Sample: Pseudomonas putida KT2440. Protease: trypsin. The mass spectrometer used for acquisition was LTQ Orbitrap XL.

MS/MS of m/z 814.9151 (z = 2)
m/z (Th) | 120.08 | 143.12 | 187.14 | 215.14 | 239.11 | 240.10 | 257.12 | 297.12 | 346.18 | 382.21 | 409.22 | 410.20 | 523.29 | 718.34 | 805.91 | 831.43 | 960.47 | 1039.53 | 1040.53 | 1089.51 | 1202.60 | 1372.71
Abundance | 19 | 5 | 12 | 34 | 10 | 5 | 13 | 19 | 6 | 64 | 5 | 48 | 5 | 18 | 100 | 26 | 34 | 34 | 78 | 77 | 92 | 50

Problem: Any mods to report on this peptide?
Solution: No.

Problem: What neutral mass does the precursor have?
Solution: 1627.816 Da, the result of (m/z minus 1.00728) times 2.

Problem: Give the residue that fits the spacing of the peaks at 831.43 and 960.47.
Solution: gap=129.04; residue=glutamate (E); residue mass=129.04

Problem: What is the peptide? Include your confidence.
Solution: QQGIIEELQNDVSR, probability 99%

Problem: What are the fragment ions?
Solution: y6 (718.34) | y7 (831.43) | y8 (960.47) | y9 (1089.51) | y10 (1202.60) | y12 (1372.71) | b2 (257.12) | b9 (1039.53) | b2-H2O (239.11) | b2-NH3 (240.10) | b3-NH3 (297.12) | b4-H2O (409.22) | b4-NH3 (410.20) | b5-NH3 (523.29) | p-H2O^2+ (805.91)

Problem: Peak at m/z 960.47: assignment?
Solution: m/z 960.47 is y8: the last 8 residues (ELQNDVSR), charge 1+.

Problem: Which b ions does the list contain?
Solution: b2 and b9.